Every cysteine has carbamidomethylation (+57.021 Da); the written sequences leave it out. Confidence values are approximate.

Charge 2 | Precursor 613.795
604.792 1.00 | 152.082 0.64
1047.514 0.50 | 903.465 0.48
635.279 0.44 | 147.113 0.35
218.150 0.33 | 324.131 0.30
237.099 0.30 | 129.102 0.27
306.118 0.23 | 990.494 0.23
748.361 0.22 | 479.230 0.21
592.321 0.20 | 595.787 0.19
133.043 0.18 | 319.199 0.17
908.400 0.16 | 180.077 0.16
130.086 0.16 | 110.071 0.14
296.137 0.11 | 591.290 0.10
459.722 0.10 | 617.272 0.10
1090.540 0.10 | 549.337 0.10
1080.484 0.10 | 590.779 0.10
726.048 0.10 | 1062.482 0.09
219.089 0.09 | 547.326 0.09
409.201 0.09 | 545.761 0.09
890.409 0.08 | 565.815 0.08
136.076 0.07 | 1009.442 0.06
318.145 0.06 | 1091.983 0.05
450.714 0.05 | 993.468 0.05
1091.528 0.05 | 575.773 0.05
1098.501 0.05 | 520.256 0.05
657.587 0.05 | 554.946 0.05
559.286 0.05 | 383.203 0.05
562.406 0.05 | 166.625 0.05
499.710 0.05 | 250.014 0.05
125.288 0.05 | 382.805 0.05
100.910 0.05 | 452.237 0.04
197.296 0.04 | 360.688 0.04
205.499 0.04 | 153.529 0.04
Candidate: [Acetyl]-HGSPVDICTAK 0.99
Modified residues: acetylation on the N-terminus
Monoisotopic mass: 1225.5761 Da
Share of listed intensity explained: 76%
Bond coverage: 9 of 10
Organism: Homo sapiens
Measured neutral mass: 1225.575 Da
Order taken from the database: P4-V5
Interpreted peaks: {"110.071": "imm. H", "129.102": "y1-H2O", "130.086": "y1-NH3", "133.043": "imm. C(cam)", "147.113": "y1", "152.082": "a1", "180.077": "b1", "218.150": "y2", "219.089": "b2-H2O", "237.099": "b2", "296.137": "a3", "306.118": "b3-H2O", "318.145": "b6^2", "319.199": "y3", "324.131": "b3", "452.237": "y8^2", "479.230": "y4", "520.256": "b5", "592.321": "y5", "604.792": "prec-H2O^2", "617.272": "b6-H2O", "635.279": "b6", "748.361": "b7", "903.465": "y8", "908.400": "b8", "990.494": "y9", "1009.442": "b9", "1047.514": "y10", "1062.482": "b10-H2O", "1080.484": "b10"}

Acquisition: The biological material was derived from Homo sapiens. The method of fragmentation was HCD.